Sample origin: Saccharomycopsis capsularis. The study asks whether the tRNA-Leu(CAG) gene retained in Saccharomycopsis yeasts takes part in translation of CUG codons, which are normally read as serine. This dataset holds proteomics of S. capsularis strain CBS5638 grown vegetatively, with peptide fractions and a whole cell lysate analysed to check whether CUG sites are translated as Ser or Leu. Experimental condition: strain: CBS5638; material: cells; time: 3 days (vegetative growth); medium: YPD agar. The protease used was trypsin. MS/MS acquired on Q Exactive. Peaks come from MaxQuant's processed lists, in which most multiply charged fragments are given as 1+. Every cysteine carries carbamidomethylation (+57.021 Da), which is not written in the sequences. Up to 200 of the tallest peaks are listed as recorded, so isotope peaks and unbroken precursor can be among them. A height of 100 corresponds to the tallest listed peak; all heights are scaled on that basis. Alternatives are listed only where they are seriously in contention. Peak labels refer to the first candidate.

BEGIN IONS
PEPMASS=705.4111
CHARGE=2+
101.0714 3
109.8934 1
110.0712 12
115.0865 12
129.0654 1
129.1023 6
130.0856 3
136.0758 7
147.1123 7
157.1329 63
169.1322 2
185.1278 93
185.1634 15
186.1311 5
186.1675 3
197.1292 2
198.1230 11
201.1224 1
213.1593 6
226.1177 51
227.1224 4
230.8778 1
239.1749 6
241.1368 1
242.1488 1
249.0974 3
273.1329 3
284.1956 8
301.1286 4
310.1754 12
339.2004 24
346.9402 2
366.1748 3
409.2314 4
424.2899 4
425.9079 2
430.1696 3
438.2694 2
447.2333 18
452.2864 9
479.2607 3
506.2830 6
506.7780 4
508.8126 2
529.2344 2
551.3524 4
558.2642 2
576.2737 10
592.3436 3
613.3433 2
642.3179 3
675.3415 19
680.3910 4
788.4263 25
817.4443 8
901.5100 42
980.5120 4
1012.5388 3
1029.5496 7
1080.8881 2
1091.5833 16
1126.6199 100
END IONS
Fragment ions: 147.1123 -> y(1) +K | 310.1754 -> y(2) +Y | 438.2694 -> y(3) +K | 129.0654 -> b(2) +AG | 675.3415 -> b(7) | 788.4263 -> b(8) +L | 901.5100 -> b(9) +L | 129.1023 -> y(1)-H2O | 130.0856 -> y(1)-NH3 | 101.0714 -> a(2) | 136.0758 -> imm Y
Best hit: AGAIFQSLLAKYK (prob. 95%)
Mods: none
Precursor error: -0.1 ppm
Backbone bonds with an ion: 7 of 12
Precursor neutral mass: 1408.808 Da
Order taken from the database: A1-G2, A3-S7